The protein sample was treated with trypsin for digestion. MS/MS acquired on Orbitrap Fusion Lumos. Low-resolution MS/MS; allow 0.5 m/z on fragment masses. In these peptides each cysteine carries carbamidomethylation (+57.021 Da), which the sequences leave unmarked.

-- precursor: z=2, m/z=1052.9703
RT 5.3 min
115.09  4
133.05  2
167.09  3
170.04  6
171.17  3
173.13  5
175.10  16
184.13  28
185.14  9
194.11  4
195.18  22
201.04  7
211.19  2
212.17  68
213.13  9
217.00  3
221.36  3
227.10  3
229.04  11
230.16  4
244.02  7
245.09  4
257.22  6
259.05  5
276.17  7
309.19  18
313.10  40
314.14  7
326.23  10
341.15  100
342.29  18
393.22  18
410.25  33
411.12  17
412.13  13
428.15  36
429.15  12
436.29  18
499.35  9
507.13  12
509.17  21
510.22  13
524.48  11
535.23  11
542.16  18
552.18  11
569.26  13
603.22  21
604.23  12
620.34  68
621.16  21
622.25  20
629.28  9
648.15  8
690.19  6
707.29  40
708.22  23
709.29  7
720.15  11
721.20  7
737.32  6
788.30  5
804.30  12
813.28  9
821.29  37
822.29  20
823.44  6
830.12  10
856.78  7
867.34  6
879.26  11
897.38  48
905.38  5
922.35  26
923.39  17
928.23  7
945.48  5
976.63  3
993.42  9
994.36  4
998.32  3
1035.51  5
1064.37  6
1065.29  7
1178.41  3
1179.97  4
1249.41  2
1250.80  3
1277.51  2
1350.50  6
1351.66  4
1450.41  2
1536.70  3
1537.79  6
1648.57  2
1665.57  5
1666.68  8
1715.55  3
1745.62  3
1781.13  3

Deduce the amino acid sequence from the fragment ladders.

A neutral mass of 2103.926 Da follows from the precursor at m/z 1052.9703 with charge 2+.

y ions in order from the C-terminus, measured from water plus a proton (19.018):
y1 175.10: +156.08 = R
y2 276.17: +101.07 = T
y3 436.29: +160.12 = C(+57.02)
y5 620.34: +184.05 = tentatively A + L/I, or P + S, order unknown
y6 707.29: +86.95 = S
y7 821.29: +114.00 = N
y8 922.35: +101.06 = T
y9 993.42: +71.07 = A
y10 1064.37: +70.95 = A
y11 1178.41: +114.04 = N
y12 1249.41: +71.00 = A
y13 1350.50: +101.09 = T
y? 1536.70: +186.20 = tentatively W, or A + D, or E + G, or S + V, order unknown
Remainder from the last y ion to MH+: 568.23 = residues not identified by this step

The b ladder begins at 1.007 (a proton) and is read from the N-terminus:
b2 229.04: +228.03 = tentatively D + L/I, or E + V, or M + P, or N + N, order unknown
b3 326.23: +97.19 = P
b5 569.26: +243.03 = tentatively D + K/Q, or E + N, or G + W, or R + S, order unknown

These steps get as far as [gap 228.03]P[gap 243.03][gap 186.20]TANAATNS[gap 184.05]CTR, leaving the gaps open.

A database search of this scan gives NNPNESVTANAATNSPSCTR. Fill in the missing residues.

228.03 Da is NN, whose residues add up to 228.086.
243.03 Da is NE, whose residues add up to 243.086.
186.20 Da is SV, whose residues add up to 186.100.
184.05 Da is PS, whose residues add up to 184.085.
Peptide mass: 2103.924 Da (calculated).

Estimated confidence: 0.99
Fragment annotation: 175.10 -> y1 | 201.04 -> a2 | 211.19 -> b2-H2O | 212.17 -> b2-NH3 | 229.04 -> b2 | 259.05 -> y2-NH3 | 276.17 -> y2 | 309.19 -> b3-NH3 | 326.23 -> b3 | 436.29 -> y3 | 552.18 -> b5-NH3 | 569.26 -> b5 | 603.22 -> y5-NH3 | 620.34 -> y5 | 621.16 -> y5 iso1 | 690.19 -> y6-NH3 | 707.29 -> y6 | 708.22 -> y6 iso1 | 737.32 -> b7-H2O | 804.30 -> y7-NH3 | 821.29 -> y7 | 822.29 -> y7 iso1 | 905.38 -> y8-NH3 | 922.35 -> y8 | 923.39 -> y8 iso1 | 993.42 -> y9 | 994.36 -> y9 iso1 | 1064.37 -> y10 | 1178.41 -> y11 | 1249.41 -> y12 | 1350.50 -> y13 | 1351.66 -> y13 iso1 | 1536.70 -> y15